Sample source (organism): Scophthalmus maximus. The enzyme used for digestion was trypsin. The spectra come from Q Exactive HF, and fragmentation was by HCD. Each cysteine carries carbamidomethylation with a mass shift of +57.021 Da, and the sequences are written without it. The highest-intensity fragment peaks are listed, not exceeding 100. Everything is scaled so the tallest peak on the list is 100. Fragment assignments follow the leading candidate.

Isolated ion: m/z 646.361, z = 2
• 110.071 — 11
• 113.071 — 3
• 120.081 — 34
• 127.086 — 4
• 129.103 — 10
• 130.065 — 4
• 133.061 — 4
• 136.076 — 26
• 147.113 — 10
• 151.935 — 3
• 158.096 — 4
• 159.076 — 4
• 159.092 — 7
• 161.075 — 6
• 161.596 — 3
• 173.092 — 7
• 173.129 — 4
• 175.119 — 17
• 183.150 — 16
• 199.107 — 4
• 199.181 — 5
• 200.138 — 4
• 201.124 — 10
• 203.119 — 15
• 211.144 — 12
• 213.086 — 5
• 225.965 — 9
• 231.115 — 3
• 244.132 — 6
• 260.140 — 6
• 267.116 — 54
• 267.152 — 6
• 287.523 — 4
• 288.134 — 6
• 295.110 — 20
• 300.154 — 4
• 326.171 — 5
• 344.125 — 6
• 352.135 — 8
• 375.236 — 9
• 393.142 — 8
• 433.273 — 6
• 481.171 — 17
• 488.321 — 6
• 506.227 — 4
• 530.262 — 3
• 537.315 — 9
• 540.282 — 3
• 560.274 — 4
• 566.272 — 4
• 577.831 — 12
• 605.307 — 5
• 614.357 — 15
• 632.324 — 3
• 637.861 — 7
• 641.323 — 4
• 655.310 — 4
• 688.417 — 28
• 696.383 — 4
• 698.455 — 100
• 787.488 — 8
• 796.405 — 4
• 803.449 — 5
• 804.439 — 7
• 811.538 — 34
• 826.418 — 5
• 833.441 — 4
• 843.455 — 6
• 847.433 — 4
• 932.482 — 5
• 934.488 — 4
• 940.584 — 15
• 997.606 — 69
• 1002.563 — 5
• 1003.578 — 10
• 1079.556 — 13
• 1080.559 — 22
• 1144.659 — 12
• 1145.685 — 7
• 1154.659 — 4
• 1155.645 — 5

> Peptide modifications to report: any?
Yes; oxidation on M1.

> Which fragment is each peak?
y1 = 175.119, y3 = 375.236, y4 = 488.321, y6 = 698.455, y7 = 811.538, y8 = 940.584, y9 = 997.606, y10 = 1144.659, b2 = 295.110, b3 = 352.135, b4 = 481.171, b3-CH4SO = 288.134, b5-CH4SO = 530.262, a2 = 267.116, prec-CH4SO^2+ = 614.357, internal LS-CO = 173.129, internal LP-CO = 183.150, internal LS = 201.124, internal LP = 211.144, internal GEL = 300.154, F immonium = 120.081

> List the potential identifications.
M[+15.9949]FGELPLLSLR
Match probability: 99%
Alternative assignments: none in contention